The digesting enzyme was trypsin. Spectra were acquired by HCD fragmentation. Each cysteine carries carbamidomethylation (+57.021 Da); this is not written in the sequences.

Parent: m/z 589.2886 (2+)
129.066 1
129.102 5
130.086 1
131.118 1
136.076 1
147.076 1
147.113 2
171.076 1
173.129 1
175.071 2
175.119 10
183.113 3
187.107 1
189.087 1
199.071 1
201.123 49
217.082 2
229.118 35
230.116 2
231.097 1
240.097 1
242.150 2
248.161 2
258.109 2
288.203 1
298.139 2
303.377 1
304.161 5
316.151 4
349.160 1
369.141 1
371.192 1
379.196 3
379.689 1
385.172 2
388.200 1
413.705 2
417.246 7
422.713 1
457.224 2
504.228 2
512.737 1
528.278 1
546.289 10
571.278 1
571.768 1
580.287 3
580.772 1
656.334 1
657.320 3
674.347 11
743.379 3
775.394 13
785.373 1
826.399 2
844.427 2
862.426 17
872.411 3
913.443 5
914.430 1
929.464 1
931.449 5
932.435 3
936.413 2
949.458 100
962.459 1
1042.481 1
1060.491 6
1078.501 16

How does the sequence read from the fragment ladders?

The neutral mass is 1176.563 Da for the 2+ precursor at m/z 589.2886.

Reading from the C-terminal end, the y series starts at water plus a proton (19.018):
y1 175.119: +156.101 = R
y2 304.161: +129.042 = E
y3 417.246: +113.085 = L/I
y4 546.289: +129.043 = E
y5 674.347: +128.058 = Q
y6 775.394: +101.047 = T
y7 862.426: +87.032 = S
y8 949.458: +87.032 = S
y9 1078.501: +129.043 = E
From the final y ion to the whole peptide (MH+): 99.07 = V

Here is the b series, read from the N-terminus and starting from a proton (1.007):
b2 229.118: +228.111 = a gap that may be D + L/I, or E + V, or M + P (this step gives no order)
b3 316.151: +87.033 = S
b5 504.228: +188.077 = a gap that may be G + M, or S + T (this step gives no order)

The matched peptide is VESSTQELER, calculated mass 1176.562 Da. Telling L from I takes more than these masses.

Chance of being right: 99%
Assigned peaks: 949.46: y8 | 201.12: a2 | 229.12: b2 | 862.43: y7 | 1078.50: y9 | 775.39: y6 | 674.35: y5 | 175.12: y1 | 546.29: y4 | 417.25: y3 | 1060.49: y9-H2O | 931.45: y8-H2O | 304.16: y2 | 316.15: b3 | 932.44: y8-NH3 | 580.29: p-H2O^2+ | 379.20: y6-H2O^2+ | 657.32: y5-NH3 | 298.14: b3-H2O | 217.08: int. ES | 258.11: int. QE | 175.07: int. SS | 385.17: b4-H2O | 504.23: b5 | 422.71: y7-H2O^2+ | 240.10: int. QE-H2O | 171.08: int. ST-H2O | 656.33: y5-H2O | 388.20: y6^2+ | 147.08: int. SS-CO | 528.28: y4-H2O | 189.09: int. ST | 580.77: p-NH3^2+ | 379.69: y6-NH3^2+ | 371.19: int. QEL | 199.07: int. ES-H2O